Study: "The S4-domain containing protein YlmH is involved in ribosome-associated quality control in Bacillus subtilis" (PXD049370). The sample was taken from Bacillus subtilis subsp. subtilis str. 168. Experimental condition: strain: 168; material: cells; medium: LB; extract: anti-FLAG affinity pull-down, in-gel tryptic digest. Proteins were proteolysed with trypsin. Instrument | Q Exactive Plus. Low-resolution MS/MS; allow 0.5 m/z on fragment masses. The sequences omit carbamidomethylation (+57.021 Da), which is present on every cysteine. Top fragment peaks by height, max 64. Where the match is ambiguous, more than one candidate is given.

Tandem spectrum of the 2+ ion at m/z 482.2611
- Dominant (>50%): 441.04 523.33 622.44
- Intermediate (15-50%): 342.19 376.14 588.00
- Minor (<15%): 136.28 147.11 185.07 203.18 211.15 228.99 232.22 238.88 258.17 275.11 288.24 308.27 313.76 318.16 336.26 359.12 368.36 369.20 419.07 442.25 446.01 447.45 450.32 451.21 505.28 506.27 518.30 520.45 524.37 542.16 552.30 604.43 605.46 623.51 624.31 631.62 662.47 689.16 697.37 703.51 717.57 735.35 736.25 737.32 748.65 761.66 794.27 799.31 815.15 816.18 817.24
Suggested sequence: (+27.99)-EALVFTQK
Confidence: 0.90
Alternatives: n/a
PTMs: formylation on the N-terminus | Mass error: +0.4 ppm | Explained intensity: 73% | Cleavages seen: 6 of 7 | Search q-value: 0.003 | Species: Bacillus subtilis
What each peak is: y4 at 523.33, b4 at 441.04, y5 at 622.44, b3 at 342.19, y3 at 376.14, b5 at 588.00, y6 at 735.35, y4-18 at 505.28, y5 isotope at 623.51, b6 at 689.16, b2 at 228.99, y1 at 147.11, y2 at 275.11, y4 isotope at 524.37, b7-18 at 799.31, y6 isotope at 736.25